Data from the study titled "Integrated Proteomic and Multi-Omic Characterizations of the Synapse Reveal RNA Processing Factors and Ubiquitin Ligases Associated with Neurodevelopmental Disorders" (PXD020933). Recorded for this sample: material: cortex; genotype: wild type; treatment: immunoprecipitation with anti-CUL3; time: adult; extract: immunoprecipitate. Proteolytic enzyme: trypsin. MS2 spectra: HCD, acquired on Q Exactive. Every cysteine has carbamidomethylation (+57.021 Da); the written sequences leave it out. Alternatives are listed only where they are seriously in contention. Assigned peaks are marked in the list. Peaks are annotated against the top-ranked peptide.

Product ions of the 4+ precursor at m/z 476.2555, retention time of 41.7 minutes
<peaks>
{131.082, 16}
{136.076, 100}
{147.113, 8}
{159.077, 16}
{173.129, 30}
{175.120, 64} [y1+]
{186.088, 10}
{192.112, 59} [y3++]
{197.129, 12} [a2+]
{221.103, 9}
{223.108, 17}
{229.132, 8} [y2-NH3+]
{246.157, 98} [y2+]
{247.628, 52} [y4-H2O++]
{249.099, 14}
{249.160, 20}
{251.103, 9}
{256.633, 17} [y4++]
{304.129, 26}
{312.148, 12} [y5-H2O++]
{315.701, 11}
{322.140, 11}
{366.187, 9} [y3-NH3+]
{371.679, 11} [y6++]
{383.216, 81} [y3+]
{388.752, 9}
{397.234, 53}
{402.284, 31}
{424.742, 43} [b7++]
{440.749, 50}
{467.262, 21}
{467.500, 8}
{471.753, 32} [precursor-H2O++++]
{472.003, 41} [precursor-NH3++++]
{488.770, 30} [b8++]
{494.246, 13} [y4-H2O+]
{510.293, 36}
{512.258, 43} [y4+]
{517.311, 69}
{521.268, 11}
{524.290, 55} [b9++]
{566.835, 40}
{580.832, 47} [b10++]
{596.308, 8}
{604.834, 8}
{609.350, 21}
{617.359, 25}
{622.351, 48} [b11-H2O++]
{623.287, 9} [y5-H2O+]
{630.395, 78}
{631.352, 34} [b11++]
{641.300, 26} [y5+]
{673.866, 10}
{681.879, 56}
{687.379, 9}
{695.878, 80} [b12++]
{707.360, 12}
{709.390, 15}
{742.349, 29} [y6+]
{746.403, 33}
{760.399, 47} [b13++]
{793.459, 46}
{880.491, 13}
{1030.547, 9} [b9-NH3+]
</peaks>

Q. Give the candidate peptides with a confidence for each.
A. [Gln->pyro-Glu]-QLVPRRDQALTEEHAR (0.99)

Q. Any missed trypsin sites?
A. The count is 2, after R5 and R6.

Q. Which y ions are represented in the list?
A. y1, y2, y3, y4, y5 and y6.